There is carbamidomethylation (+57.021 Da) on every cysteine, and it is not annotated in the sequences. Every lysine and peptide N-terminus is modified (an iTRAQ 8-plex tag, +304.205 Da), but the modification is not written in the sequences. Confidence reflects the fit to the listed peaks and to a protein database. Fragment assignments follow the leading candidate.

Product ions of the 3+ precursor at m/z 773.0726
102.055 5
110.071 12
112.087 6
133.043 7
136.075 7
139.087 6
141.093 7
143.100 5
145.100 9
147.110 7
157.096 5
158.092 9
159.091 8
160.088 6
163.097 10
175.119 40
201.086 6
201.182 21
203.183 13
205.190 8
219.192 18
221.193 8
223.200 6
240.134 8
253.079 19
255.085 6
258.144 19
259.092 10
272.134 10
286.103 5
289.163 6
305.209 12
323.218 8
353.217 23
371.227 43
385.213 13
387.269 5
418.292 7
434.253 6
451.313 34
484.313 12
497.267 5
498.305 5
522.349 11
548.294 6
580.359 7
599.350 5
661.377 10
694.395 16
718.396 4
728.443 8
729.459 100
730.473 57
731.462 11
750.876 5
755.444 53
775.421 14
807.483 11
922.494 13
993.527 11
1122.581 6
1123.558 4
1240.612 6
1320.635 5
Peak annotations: [(102.06, "immonium E"), (133.04, "immonium C(cam)"), (305.21, "cleaved tag"), (434.25, "b1"), (451.31, "y1"), (548.29, "b2"), (580.36, "y2"), (661.38, "b3"), (694.40, "y3"), (718.40, "b4"), (775.42, "b5"), (807.48, "y4"), (922.49, "b6"), (993.53, "b7"), (1122.58, "b8")]
Putative IDs:
1. ENLGGFAEECVLNEK (prob. 99%)
Elemental formula: C86[13C]14H161N25[15N]2O33S
Monoisotopic mass: 2316.1881 Da
Matched intensity: 19%
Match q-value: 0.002
Source protein: Quinone oxidoreductase-like protein 2 (C7M84_012556, A0A423SYM5)
Protein positions: 161-175
Stretches of unproven order: E9-V11

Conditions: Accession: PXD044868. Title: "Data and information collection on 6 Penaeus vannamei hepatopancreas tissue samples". The sample material stems from Penaeus vannamei. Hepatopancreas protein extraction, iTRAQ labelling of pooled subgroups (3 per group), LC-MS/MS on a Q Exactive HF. Digestion was done with trypsin. Instrument | Q Exactive HF.